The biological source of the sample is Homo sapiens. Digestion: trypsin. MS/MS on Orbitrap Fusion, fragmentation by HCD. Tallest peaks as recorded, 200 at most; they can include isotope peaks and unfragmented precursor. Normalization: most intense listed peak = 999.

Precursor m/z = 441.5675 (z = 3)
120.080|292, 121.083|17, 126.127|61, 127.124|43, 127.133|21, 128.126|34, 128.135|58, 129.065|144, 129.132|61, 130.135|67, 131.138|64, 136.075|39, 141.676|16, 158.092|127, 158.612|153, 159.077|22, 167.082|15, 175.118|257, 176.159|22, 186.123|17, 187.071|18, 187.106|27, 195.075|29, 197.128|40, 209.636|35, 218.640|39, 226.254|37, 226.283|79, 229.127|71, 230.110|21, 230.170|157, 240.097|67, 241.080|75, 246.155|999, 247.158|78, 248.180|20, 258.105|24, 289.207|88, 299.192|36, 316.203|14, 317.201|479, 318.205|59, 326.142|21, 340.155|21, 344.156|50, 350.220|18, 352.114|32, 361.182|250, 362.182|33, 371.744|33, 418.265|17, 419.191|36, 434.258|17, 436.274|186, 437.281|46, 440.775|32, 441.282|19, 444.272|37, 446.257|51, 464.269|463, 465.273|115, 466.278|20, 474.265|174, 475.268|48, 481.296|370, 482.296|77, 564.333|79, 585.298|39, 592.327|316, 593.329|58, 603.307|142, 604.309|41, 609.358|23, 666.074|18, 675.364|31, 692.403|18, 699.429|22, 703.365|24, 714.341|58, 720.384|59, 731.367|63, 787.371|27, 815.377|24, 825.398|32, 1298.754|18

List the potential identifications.
  (+229.16)-SFQQELDAR - 99%

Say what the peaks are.
immonium F: 120.080
immonium F M+1: 121.083
tag reporter: 126.127
tag reporter: 127.124
tag reporter: 127.133
tag reporter: 128.126
tag reporter: 128.135
tag reporter: 129.132
tag reporter: 130.135
tag reporter: 131.138
y1-NH3+: 158.092
int(DA-CO): 159.077
y1+: 175.118
int(DA): 187.071
y2-NH3+: 229.127
intact tag: 230.170
int(QE-H2O): 240.097
y2+: 246.155
y2+ M+1: 247.158
int(QE): 258.105
a1+: 289.207
b1+: 317.201
b1+ M+1: 318.205
y3-NH3+: 344.156
y3+: 361.182
y3+ M+1: 362.182
a2+: 436.274
a2+ M+1: 437.281
b2-H2O+: 446.257
b2+: 464.269
b2+ M+1: 465.273
b2+ M+2: 466.278
y4+: 474.265
y4+ M+1: 475.268
a3+: 564.333
y5-H2O+: 585.298
b3+: 592.327
b3+ M+1: 593.329
y5+: 603.307
y5+ M+1: 604.309
b4-NH3+: 703.365
y6-NH3+: 714.341
b4+: 720.384
y6+: 731.367